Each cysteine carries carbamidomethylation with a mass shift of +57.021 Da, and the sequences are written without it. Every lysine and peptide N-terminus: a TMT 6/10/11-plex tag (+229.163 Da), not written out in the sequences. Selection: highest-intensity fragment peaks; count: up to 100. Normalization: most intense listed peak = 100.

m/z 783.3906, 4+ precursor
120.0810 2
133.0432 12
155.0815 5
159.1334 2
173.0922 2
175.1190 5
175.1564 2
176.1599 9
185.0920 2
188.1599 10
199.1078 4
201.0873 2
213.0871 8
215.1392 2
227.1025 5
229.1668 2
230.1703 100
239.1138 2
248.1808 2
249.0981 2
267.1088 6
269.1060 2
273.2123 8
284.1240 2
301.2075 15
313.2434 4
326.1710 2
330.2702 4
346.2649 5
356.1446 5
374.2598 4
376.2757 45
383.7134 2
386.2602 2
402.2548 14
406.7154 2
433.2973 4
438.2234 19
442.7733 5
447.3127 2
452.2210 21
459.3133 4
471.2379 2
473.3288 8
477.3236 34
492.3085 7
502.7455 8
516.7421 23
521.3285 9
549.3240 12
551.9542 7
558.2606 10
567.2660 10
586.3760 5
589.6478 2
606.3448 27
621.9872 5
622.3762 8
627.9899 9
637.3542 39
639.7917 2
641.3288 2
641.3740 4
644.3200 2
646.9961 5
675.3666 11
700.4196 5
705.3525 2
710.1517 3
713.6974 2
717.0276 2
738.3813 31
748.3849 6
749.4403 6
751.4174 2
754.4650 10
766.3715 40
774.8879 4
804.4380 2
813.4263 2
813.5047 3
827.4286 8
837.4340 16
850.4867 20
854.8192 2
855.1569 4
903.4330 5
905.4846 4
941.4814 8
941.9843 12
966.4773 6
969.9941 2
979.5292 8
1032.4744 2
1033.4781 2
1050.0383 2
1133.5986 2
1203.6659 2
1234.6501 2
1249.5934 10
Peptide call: ATFGCHETYKLDGPEEAECTK
Match probability: 99%
Next best: none close
PTMs: only the fixed ones | Error: -0.7 ppm | Matched intensity: 73% | Backbone bonds with an ion: 17 of 20 | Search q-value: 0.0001 | Neutral mass: 3129.533 Da | Stretches of unproven order: Y9-K10, P14-E15, A17-E18
Peak assignments: 120.0810 imm. F, 133.0432 imm. C(cam), 155.0815 internal-GP, 173.0922 internal-EA-CO, 199.1078 internal-PE-CO, 201.0873 internal-EA, 227.1025 internal-PE, 230.1703 intact tag, 239.1138 internal-HE-CO, 249.0981 internal-HE-H2O, 267.1088 internal-HE, 273.2123 a1, 284.1240 internal-GPE, 301.2075 b1, 356.1446 internal-PEE, 374.2598 a2, 376.2757 y1, 402.2548 b2, 452.2210 b6(2+), 459.3133 y2-H2O, 477.3236 y2, 516.7421 b7(2+), 521.3285 a3, 549.3240 b3, 551.9542 b10(3+), 558.2606 b8-H2O(2+), 567.2660 b8(2+), 586.3760 internal-KLD, 589.6478 b11(3+), 606.3448 b4, 622.3762 internal-TYK, 627.9899 b12(3+), 637.3542 y3, 639.7917 b9-H2O(2+), 646.9961 b13(3+), 738.3813 a5, 748.3849 y4-H2O, 749.4403 internal-YKLD, 751.4174 internal-ETYK, 766.3715 b5, 827.4286 b10(2+), 837.4340 y5, 903.4330 b6, 941.4814 b12(2+), 941.9843 b12(2+) iso1, 966.4773 y6, 969.9941 b13(2+), 1032.4744 b7, 1033.4781 b7 iso1, 1050.0383 y14(2+), 1249.5934 y9

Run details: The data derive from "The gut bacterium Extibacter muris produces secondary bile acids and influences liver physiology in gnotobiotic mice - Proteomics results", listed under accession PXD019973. The material is from Mus musculus. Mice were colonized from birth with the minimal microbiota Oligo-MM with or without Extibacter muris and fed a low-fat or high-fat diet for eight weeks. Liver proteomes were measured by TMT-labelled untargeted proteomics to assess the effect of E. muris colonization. Experimental condition: material: liver. Cleaved with trypsin. Tandem mass spectra were obtained on Q Exactive HF.